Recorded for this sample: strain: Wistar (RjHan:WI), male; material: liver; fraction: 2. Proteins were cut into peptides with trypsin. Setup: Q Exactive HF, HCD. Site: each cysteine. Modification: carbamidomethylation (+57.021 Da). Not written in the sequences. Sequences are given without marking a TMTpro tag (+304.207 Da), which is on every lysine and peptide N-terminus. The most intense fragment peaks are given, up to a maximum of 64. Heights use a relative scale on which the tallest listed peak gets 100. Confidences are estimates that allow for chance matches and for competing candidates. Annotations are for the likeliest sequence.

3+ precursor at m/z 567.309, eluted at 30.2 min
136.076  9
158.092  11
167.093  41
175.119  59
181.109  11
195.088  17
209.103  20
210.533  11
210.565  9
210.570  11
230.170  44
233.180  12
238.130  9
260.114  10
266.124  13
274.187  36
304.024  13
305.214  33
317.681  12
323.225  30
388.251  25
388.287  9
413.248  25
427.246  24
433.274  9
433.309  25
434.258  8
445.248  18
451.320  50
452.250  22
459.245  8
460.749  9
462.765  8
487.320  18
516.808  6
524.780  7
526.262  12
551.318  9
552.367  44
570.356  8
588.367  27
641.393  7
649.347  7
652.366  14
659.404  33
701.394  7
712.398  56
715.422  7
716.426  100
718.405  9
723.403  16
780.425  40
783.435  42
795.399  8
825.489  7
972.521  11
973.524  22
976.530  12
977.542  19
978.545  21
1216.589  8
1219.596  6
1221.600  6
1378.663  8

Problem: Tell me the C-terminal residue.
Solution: Lysine, symbol K.

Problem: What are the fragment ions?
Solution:
y1: 451.320
y2: 552.367
y3: 712.398
y4: 783.435
y5²⁺: 460.749
y7²⁺: 524.780
b1: 452.250
b2: 551.318
b3: 652.366
b4: 723.403
b5: 780.425
b6²⁺: 459.245
y1-H2O: 433.309
b2-CH4SO: 487.320
b3-CH4SO: 588.367
b4-CH4SO: 659.404
b5-CH4SO: 716.426
AGH internal: 266.124
whole tag: 305.214

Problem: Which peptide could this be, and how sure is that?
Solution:
  M[+15.9949]VTAGHACTK	very strong, 99%

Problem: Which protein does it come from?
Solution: Fructose-bisphosphate aldolase (Aldob, F7FHU2), residues 264 to 273.